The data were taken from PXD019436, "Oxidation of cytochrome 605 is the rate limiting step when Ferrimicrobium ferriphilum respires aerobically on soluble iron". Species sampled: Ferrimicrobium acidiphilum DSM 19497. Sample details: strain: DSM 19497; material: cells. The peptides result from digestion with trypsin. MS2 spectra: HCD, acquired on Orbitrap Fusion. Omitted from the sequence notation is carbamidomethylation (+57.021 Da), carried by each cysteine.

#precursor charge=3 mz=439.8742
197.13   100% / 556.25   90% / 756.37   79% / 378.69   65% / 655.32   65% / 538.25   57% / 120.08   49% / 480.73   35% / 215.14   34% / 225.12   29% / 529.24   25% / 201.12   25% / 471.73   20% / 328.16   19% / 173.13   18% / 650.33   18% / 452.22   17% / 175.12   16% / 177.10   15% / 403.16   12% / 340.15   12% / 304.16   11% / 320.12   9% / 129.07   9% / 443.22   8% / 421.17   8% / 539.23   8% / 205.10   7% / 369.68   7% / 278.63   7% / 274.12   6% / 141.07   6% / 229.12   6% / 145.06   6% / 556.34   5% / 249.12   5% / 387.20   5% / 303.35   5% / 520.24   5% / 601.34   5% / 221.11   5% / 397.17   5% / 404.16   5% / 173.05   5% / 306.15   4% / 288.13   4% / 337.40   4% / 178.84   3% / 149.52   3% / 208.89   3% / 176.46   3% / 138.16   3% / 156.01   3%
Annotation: 175.12 -> y_1; 304.16 -> y_2; 221.11 -> y_3²⁺; 556.25 -> y_4; 278.63 -> y_4²⁺; 655.32 -> y_5; 328.16 -> y_5²⁺; 756.37 -> y_6; 378.69 -> y_6²⁺; 452.22 -> y_7²⁺; 480.73 -> y_8²⁺; 538.25 -> y_9²⁺; 369.68 -> y_6-H2O²⁺; 443.22 -> y_7-H2O²⁺; 471.73 -> y_8-H2O²⁺; 529.24 -> y_9-H2O²⁺; 225.12 -> b_2-H2O; 340.15 -> b_3-H2O; 397.17 -> b_4-H2O; 215.14 -> a_2; 145.06 -> internal DG-CO; 173.05 -> internal DG; 173.13 -> internal TV-CO; 177.10 -> internal GF-CO; 201.12 -> internal TV; 205.10 -> internal GF; 229.12 -> internal LD; 249.12 -> internal FT; 306.15 -> internal GFT; 320.12 -> internal DGF; 421.17 -> internal DGFT; 120.08 -> immonium F
Peptide: ELDGFTVDHQ(+0.98)R (99%)
PTMs: deamidation on Q10 | Error: +0.8 ppm | Cleavages seen: 9 of 10 | Taxon: Ferrimicrobium acidiphilum | Observed mass: 1316.601 Da